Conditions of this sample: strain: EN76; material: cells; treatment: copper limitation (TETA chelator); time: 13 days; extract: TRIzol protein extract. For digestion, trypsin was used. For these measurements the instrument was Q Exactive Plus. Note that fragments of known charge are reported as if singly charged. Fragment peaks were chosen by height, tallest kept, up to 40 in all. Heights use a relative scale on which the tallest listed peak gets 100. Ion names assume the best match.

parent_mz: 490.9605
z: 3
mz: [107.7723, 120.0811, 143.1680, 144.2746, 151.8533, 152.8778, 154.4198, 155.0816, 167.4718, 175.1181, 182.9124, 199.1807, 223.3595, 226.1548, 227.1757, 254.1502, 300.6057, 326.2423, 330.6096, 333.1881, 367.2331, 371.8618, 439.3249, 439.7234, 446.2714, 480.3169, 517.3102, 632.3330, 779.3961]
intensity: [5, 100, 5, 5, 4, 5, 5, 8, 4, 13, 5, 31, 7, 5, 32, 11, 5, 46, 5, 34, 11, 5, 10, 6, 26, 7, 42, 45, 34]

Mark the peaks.
175.1181 y1, 333.1881 y3, 446.2714 y4, 517.3102 y5, 632.3330 y6, 779.3961 y7, 227.1757 b2, 326.2423 b3, 439.3249 b4, 199.1807 a2, 155.0816 PG internal, 254.1502 PGV internal, 367.2331 VLPG internal, 120.0811 imm F

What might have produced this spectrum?
  IIVLPGVFDALSAR (99%)

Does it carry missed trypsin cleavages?
There are none.

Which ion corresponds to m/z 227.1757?
Identity of m/z 227.1757: b2 - the first 2 residues (II), charge 1+.

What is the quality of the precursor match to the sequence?
The deviation from the calculated m/z of 490.9608 is -0.6 ppm.

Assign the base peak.
Ion imm F is the peak at m/z 120.0811: the immonium ion of phenylalanine.